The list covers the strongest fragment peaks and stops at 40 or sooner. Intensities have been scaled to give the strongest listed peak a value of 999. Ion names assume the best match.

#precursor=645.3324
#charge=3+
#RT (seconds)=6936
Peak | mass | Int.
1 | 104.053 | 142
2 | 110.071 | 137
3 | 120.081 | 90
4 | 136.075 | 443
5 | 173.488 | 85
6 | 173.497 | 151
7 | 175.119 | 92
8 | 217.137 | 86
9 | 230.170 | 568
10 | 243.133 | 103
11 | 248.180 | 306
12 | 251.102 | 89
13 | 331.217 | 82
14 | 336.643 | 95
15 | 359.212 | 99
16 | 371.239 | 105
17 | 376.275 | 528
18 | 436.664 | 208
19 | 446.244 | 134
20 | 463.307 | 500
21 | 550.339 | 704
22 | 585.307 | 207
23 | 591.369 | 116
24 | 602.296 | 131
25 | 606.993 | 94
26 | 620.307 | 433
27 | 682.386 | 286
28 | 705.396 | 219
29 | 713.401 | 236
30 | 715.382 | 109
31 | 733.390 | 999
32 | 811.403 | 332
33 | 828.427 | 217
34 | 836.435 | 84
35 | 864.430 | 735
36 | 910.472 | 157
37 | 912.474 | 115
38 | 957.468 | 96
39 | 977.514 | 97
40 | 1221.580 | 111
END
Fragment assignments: 104.05 is Imm-M; 136.08 is Imm-Y; 230.17 is cleaved tag; 243.13 is int LE; 251.10 is int YS; 331.22 is b1; 376.28 is y1; 446.24 is b2; 463.31 is y2; 550.34 is y3; 602.30 is b4-H2O; 620.31 is b4; 705.40 is a5; 713.40 is y4; 715.38 is b5-H2O; 733.39 is b5; 811.40 is y5-NH3; 828.43 is y5; 836.44 is a6; 864.43 is b6; 957.47 is y6; 977.51 is b7; 1221.58 is b9
Peptide matches:
1. [+229.1629]-TDSSLMLEDYSSK[+229.1629] 0.99
Chemical formula: C77[13C]8H138N16[15N]2O30S
Monoisotopic mass: 1932.9756 Da
Precursor mass error: -0.1 ppm
Matched intensity: 74%
Backbone bonds with an ion: 11 of 12
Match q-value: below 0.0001
Observed mass: 1932.975 Da
Residues whose order the peaks leave open: none

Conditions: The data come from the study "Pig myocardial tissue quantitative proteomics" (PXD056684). Species: Sus scrofa domesticus. Sample details: strain: Large White; material: myocardial tissue. Digestion enzyme: trypsin. The instrument in this experiment was Orbitrap Fusion; ions were fragmented by HCD.